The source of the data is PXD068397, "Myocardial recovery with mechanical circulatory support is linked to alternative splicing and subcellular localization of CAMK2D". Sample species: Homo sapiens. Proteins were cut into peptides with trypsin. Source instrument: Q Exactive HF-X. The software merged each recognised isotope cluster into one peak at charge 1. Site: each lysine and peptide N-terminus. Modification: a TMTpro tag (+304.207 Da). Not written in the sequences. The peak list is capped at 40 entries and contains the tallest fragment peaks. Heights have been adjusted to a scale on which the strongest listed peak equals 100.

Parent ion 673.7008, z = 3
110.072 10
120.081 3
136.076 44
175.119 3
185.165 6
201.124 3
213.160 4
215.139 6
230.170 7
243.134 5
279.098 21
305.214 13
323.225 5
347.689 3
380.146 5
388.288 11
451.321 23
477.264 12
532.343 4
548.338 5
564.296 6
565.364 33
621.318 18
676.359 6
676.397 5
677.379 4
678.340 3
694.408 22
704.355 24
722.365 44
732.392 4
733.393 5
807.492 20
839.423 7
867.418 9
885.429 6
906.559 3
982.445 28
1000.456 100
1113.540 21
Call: GDSGTYDLVLENK 99%
Modified residues: only the fixed ones | Chemical formula: C76[13C]14H145N17[15N]4O30 | Explained intensity: 87% | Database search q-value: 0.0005 | Source protein: Titin (TTN, Q8WZ42) | Protein's organism: Homo sapiens | Precursor neutral mass: 2018.081 Da
Fragment assignments: 1000.456 b7; 722.365 b5; 136.076 imm(Y); 565.364 y2; 982.445 b7-18; 704.355 b5-18; 451.321 y1; 694.408 y3; 279.098 internal-YD; 1113.540 b8; 807.492 y4; 621.318 b4; 305.214 intact tag; 477.264 b2; 867.418 b6-18; 564.296 b3; 215.139 internal-LE-28; 185.165 internal-LV-28; 885.429 b6; 676.397 y3-18; 380.146 internal-TYD; 548.338 y2-17; 243.134 internal-LE; 213.160 internal-LV; 677.379 y3-17; 906.559 y5